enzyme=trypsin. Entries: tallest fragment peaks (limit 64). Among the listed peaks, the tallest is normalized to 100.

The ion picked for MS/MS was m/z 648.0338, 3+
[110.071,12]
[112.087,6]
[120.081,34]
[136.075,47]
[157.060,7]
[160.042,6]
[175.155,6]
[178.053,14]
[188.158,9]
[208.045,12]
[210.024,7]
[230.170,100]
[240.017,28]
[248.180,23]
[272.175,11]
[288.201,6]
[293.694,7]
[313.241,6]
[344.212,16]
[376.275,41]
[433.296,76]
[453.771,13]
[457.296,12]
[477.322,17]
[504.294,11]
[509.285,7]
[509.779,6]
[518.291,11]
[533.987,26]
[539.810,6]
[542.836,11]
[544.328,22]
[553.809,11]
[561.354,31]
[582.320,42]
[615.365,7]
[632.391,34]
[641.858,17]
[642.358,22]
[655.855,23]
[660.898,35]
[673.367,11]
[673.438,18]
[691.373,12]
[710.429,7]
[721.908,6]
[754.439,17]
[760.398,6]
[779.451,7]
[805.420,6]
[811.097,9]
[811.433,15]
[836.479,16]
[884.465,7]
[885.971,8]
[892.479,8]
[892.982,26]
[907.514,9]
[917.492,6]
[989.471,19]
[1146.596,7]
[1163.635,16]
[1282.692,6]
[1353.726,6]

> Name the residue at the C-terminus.
K, lysine.

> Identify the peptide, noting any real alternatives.
[+229.1629]-TVRGQYTAGFAQGK[+229.1629] (confident, 99%)

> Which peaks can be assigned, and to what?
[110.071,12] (?)
[112.087,6] (imm R-NH3)
[120.081,34] (imm F)
[136.075,47] (imm Y)
[157.060,7] (?)
[160.042,6] (?)
[175.155,6] (?)
[178.053,14] (?)
[188.158,9] (?)
[208.045,12] (?)
[210.024,7] (?)
[230.170,100] (whole tag)
[240.017,28] (?)
[248.180,23] (?)
[272.175,11] (?)
[288.201,6] (?)
[293.694,7] (b3++)
[313.241,6] (?)
[344.212,16] (?)
[376.275,41] (y1)
[433.296,76] (y2)
[453.771,13] (?)
[457.296,12] (?)
[477.322,17] (?)
[504.294,11] (?)
[509.285,7] (b7-H2O++)
[509.779,6] (b7-NH3++)
[518.291,11] (b7++)
[533.987,26] (?)
[539.810,6] (?)
[542.836,11] (?)
[544.328,22] (y3-NH3)
[553.809,11] (b8++)
[561.354,31] (y3)
[582.320,42] (b9++)
[615.365,7] (y4-NH3)
[632.391,34] (y4)
[641.858,17] (?)
[642.358,22] (precursor-NH3+++)
[655.855,23] (b10++)
[660.898,35] (?)
[673.367,11] (?)
[673.438,18] (?)
[691.373,12] (b11++)
[710.429,7] (?)
[721.908,6] (?)
[754.439,17] (b5-NH3)
[760.398,6] (?)
[779.451,7] (y5)
[805.420,6] (?)
[811.097,9] (?)
[811.433,15] (?)
[836.479,16] (y6)
[884.465,7] (?)
[885.971,8] (?)
[892.479,8] (?)
[892.982,26] (?)
[907.514,9] (y7)
[917.492,6] (b6-NH3)
[989.471,19] (?)
[1146.596,7] (b9-NH3)
[1163.635,16] (b9)
[1282.692,6] (?)
[1353.726,6] (?)
Likely co-fragmented peptide: [+229.1629]-NLSESNDYVPRPASRPVTK[+229.1629], charge 4, m/z 647.86; its peaks: b2 457.30, y2 477.32, b4 673.37, y4 673.44, b5 760.40, b7 989.47